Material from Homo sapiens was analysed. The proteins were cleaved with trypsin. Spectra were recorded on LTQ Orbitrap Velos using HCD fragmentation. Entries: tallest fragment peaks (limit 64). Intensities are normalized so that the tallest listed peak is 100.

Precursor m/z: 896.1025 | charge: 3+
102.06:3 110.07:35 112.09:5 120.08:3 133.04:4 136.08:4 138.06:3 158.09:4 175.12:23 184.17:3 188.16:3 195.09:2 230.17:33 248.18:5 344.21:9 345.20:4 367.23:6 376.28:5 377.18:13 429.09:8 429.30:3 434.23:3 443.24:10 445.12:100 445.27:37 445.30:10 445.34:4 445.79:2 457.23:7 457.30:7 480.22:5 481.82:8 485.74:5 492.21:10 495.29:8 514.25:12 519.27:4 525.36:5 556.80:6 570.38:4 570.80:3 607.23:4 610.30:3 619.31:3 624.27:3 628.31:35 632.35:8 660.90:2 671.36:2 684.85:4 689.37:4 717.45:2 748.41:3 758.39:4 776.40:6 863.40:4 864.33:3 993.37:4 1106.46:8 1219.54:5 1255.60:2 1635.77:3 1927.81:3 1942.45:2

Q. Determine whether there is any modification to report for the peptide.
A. Yes, as follows: a TMT 6/10/11-plex tag on the N-terminus.

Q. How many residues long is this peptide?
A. Length: 22 residues.

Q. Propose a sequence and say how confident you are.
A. (+229.16)-HQHGSHGGLDIVIIEQEDDSDR 99%

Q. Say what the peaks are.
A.
- b10^2+, 628.31
- imm(H), 110.07
- whole tag, 230.17
- y1, 175.12
- y3, 377.18
- b8^2+, 514.25
- y4, 492.21
- y9, 1106.46
- b2, 495.29
- b3, 632.35
- b6^2+, 457.23
- b1, 367.23
- b5, 776.40
- y10, 1219.54
- b7^2+, 485.74
- imm(R-NH3), 112.09
- b11^2+, 684.85
- y8, 993.37
- y5, 607.23
- b4, 689.37
- y1-NH3, 158.09
- b5-H2O, 758.39
- imm(E), 102.06
- b9^2+, 570.80
- a5, 748.41
- b10-H2O^2+, 619.31
- y7, 864.33
- b4-H2O, 671.36
- b10, 1255.60